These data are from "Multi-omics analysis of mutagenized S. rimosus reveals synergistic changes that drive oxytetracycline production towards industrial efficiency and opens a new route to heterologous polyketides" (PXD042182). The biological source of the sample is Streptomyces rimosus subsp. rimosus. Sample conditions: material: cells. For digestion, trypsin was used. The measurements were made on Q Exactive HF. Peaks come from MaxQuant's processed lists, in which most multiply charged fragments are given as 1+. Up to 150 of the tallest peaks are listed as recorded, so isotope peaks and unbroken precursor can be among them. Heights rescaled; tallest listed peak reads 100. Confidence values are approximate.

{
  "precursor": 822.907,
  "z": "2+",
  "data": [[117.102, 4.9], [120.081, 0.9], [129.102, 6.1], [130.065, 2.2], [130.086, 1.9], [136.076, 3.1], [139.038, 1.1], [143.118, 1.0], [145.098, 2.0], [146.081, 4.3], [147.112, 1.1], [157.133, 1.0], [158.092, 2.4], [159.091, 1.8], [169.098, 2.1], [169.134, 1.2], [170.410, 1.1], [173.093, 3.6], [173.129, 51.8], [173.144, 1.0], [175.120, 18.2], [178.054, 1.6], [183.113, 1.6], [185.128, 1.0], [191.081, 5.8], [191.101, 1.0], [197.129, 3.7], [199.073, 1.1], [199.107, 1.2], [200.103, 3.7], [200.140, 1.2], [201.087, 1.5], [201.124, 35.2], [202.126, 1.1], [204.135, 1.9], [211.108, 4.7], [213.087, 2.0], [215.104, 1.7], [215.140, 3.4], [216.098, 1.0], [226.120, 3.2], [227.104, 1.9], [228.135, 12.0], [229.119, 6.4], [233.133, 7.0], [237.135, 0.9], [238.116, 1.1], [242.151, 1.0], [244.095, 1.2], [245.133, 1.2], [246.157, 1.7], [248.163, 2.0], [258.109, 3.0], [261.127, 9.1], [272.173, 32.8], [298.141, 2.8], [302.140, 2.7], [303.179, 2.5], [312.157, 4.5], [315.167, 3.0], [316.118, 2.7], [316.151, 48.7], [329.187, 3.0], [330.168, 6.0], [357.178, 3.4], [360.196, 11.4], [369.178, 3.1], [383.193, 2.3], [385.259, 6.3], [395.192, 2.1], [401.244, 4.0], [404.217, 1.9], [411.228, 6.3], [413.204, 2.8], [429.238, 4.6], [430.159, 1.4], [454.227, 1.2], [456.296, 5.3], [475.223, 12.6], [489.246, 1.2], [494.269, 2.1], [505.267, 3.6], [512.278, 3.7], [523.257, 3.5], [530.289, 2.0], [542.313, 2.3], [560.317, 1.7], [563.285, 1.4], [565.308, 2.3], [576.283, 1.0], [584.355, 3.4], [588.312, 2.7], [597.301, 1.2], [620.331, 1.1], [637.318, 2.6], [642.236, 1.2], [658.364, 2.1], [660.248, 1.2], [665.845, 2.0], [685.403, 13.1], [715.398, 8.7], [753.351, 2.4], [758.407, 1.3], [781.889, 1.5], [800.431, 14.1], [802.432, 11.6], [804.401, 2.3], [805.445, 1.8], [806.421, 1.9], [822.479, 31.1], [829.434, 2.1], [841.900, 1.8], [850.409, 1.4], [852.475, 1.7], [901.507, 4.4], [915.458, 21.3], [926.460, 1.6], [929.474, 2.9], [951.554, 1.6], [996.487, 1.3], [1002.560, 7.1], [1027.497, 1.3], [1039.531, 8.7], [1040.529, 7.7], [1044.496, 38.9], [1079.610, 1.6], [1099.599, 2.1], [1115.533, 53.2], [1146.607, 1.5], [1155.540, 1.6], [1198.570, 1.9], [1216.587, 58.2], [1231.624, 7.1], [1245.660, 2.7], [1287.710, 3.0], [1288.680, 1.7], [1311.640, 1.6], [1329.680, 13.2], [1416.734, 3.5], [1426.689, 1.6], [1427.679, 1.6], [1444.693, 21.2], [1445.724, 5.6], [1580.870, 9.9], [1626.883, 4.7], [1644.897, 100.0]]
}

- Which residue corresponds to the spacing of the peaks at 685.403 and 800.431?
  Observed difference: 115.028. Matching residue: aspartate (D). Residue mass: 115.027.

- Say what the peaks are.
  y1 +R = 175.120; y2 +P = 272.173; y3 +L = 385.259; y4 +A = 456.296; y5 +Q = 584.355; y6 +T = 685.403; y7 +D = 800.431; y8 +D = 915.458; y9 +E = 1044.496; y10 +A = 1115.533; y11 +T = 1216.587; y12 +L = 1329.680; y13 +D = 1444.693; b2 +TV = 201.124; b3 +D = 316.151; b4 +L = 429.238; b5 +T = 530.289; y1-NH3 = 158.092; y11-H2O = 1198.570; y13-H2O = 1426.689; y13-NH3 = 1427.679; b2-H2O = 183.113; b3-H2O = 298.141; b4-H2O = 411.228; b5-H2O = 512.278; a2 = 173.129; a4 = 401.244; int(TA-CO) = 145.098; int(AL-CO) = 157.133; int(TA) = 173.093; int(AL) = 185.128; int(LT-H2O) = 197.129; int(QA) = 200.103; int(AE) = 201.087; int(VD) = 215.104; int(LT) = 215.140; int(DL) = 229.119; int(DLT-H2O) = 312.157; int(AED) = 316.118; int(DLT) = 330.168; b2 13C = 202.126

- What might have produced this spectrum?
  TVDLTAEDDTQALPR, secure

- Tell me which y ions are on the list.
  y1, y2, y3, y4, y5, y6, y7, y8, y9, y10, y11, y12 and y13.

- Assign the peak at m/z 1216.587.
  m/z 1216.587 is identified as y11, representing the last 11 residues (TAEDDTQALPR), charge 1+.